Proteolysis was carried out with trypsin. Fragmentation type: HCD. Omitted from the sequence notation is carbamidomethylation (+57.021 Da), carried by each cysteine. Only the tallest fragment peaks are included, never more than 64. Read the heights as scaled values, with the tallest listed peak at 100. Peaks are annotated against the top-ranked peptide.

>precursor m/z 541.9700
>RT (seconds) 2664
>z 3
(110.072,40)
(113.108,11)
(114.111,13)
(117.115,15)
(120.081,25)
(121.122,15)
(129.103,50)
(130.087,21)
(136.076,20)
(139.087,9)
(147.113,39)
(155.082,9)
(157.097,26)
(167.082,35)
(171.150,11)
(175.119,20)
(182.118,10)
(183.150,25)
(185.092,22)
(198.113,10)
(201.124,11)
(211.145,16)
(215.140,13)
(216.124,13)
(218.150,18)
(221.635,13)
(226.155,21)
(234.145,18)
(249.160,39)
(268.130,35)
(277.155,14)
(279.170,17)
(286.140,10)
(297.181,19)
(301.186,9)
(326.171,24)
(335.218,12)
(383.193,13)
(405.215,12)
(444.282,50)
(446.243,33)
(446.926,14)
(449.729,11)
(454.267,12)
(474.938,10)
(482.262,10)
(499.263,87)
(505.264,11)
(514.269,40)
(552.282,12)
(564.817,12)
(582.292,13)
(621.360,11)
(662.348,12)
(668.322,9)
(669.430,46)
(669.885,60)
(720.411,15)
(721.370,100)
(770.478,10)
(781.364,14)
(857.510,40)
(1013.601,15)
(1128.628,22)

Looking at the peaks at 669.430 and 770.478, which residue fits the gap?
The residue matching the gap of 101.048 is threonine (T), residue mass 101.048.

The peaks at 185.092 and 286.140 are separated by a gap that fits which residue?
Observed 101.048, residue mass 101.048, matched to threonine (T).

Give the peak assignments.
147.113 [y1 +K]; 234.145 [y2 +S]; 444.282 [y4 +PL]; 669.430 [y6 +PK]; 335.218 [y6++]; 770.478 [y7 +T]; 857.510 [y8 +S]; 1013.601 [y10 +GV]; 1128.628 [y11 +D]; 564.817 [y11++]; 621.360 [y12++ +L]; 669.885 [y13++ +P]; 446.926 [y13+++]; 720.411 [y14++ +T]; 185.092 [b2 +PS]; 286.140 [b3 +T]; 383.193 [b4 +P]; 668.322 [b7 +LDG]; 129.103 [y1-H2O]; 130.087 [y1-NH3]; 167.082 [b2-H2O]; 268.130 [b3-H2O]; 157.097 [a2]; 326.171 [internal-PLD]; 482.262 [internal-PLDGV]

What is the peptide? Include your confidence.
PSTPLDGVSTPKPLSK
Est. probability: 99%